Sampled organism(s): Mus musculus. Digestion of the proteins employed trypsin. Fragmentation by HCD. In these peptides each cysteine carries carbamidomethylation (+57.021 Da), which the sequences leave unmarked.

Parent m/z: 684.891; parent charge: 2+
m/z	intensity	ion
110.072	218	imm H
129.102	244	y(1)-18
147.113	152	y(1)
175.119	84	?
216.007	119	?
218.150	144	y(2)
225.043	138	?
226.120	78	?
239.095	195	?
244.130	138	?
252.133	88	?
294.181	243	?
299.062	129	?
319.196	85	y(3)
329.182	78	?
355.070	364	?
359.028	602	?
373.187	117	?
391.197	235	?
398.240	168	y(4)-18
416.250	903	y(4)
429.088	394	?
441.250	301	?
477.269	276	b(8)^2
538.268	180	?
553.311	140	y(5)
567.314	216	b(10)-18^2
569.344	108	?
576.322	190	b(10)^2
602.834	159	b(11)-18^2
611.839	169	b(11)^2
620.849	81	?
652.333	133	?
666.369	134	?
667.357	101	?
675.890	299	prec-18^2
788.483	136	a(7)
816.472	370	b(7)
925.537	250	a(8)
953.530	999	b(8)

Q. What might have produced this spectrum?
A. IRGNVYIHPTAK - 99%